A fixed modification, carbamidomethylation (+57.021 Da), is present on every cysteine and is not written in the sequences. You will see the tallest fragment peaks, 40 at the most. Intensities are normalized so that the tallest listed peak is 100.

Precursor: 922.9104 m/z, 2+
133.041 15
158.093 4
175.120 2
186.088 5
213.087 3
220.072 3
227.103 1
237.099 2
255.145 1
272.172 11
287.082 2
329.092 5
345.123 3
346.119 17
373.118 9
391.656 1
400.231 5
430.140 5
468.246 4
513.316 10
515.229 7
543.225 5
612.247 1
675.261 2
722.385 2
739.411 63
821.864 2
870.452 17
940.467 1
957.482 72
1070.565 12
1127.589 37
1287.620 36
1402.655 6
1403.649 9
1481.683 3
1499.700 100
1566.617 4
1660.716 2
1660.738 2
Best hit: NACPDCGISMPELQPR (confidence 0.99)
Formula: C74H121N23O26S3; Theoretical neutral mass: 1843.8015 Da; Precursor error: +2.6 ppm; Explained intensity: 91%; Source protein: UvrABC system protein A (uvrA, A0A0B7GW84); Location: 265-280; Observed mass: 1843.806 Da
What each peak is: 175.120 y1, 272.172 y2, 400.231 y3, 513.316 y4, 739.411 y6, 870.452 y7, 957.482 y8, 1070.565 y9, 1127.589 y10, 1287.620 y11, 1402.655 y12, 1499.700 y13, 186.088 b2, 346.119 b3, 255.145 y2-NH3, 722.385 y6-NH3, 1481.683 y13-H2O, 821.864 y14-NH3++, 329.092 b3-NH3, 158.093 a2, 213.087 int PD, 227.103 int PE, 373.118 int CPD, 430.140 int PDCG, 468.246 int PELQ, 543.225 int PDCGI, 1403.649 y12 13C

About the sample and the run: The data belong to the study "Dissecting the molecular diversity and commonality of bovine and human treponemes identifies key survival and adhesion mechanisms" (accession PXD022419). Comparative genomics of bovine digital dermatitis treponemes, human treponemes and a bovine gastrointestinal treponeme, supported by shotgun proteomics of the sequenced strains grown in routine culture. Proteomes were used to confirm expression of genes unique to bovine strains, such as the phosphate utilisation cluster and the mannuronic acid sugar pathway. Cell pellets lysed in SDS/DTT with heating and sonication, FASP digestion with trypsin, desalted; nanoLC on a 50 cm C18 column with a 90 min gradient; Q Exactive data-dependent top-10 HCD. Recorded for this sample: organism: Treponema phagedenis; material: cell pellet. Cleaved with trypsin. The instrument was Q Exactive.